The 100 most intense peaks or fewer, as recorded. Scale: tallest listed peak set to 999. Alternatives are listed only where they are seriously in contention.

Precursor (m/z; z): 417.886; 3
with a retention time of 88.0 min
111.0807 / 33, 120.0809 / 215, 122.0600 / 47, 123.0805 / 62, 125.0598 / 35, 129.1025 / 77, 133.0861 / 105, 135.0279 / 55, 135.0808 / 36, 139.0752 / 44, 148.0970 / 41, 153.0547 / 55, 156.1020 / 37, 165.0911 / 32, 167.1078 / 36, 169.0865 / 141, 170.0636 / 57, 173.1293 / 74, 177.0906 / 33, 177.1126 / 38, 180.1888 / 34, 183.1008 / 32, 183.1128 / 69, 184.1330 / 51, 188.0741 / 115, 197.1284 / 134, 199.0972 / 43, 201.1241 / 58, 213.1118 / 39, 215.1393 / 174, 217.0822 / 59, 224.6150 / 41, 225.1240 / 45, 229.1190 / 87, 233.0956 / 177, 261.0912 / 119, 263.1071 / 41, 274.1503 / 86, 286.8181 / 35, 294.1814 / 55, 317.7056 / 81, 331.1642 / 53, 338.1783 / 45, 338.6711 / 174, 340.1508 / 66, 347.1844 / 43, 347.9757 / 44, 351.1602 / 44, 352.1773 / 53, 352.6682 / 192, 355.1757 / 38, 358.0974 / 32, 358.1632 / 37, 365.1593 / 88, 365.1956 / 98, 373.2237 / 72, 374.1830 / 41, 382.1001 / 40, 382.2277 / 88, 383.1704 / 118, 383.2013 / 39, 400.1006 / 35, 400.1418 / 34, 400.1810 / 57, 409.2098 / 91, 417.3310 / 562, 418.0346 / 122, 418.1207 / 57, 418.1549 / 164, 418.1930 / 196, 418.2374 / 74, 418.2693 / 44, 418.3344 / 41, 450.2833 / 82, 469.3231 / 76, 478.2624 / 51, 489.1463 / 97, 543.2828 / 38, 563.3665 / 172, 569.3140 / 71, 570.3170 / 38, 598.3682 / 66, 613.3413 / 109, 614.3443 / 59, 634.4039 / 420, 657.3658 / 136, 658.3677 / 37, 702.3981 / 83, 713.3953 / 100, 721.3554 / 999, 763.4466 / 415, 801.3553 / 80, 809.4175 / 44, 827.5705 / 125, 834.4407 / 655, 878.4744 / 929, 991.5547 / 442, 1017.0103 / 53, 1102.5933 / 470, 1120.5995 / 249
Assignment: MELDEALRKF (confident, 99%)
Modified residues: none; Elemental formula: C55H90N14O17S; Observed mass: 1250.636 Da
Marked peaks: 294.1814 [y2 +KF], 450.2833 [y3 +R], 563.3665 [y4 +L], 634.4039 [y5 +A], 317.7056 [y5^2], 763.4466 [y6 +E], 382.2277 [y6^2], 878.4744 [y7 +D], 991.5547 [y8 +L], 1120.5995 [y9 +E], 261.0912 [b2 +ME], 373.2237 [y6-18^2], 1102.5933 [y9-18], 233.0956 [a2], 340.1508 [int ELD-18], 358.1632 [int ELD], 469.3231 [int ALRK], 120.0809 [immonium F]

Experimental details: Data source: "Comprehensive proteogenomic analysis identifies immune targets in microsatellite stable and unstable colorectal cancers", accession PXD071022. Sample source (organism): Homo sapiens. Conditions of this sample: material: primary tumor tissue (colon); clinical group: colorectal adenocarcinoma; extract: HLA class I peptides (W6/32 immunoprecipitation). The analysis was done without digesting the sample with a protease. The instrument was Orbitrap Ascend.